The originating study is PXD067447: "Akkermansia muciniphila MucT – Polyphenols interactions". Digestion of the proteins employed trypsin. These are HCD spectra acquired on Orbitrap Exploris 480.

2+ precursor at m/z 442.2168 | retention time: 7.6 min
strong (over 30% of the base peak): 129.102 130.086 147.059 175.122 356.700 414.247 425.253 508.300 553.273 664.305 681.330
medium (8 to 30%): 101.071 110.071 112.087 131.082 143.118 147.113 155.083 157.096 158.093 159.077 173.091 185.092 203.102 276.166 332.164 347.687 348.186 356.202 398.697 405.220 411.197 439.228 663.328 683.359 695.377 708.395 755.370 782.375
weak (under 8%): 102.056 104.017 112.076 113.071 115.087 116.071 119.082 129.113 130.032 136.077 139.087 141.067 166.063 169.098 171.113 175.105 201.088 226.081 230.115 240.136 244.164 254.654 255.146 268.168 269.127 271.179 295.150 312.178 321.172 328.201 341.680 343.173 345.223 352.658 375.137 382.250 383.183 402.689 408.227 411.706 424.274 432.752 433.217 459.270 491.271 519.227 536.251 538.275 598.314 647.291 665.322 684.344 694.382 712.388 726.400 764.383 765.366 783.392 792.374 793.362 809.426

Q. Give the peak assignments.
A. 175.122 (y1 +R), 276.166 (y2 +T), 439.228 (y3 +Y), 553.273 (y4 +N), 681.330 (y5 +Q), 782.375 (y6 +T), 203.102 (b2 +TT), 158.093 (y1-NH3), 536.251 (y4-NH3), 663.328 (y5-H2O), 664.305 (y5-NH3), 332.164 (y5-H2O(2+)), 383.183 (y6-NH3(2+)), 185.092 (b2-H2O), 175.105 (a2), 433.217 (precursor-H2O(2+)), 101.071 (Imm-Q), 112.087 (Imm-R-NH3), 129.113 (Imm-R), 136.077 (Imm-Y)

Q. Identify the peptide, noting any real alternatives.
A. TTQNYTR (99%)

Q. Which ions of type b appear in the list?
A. b2.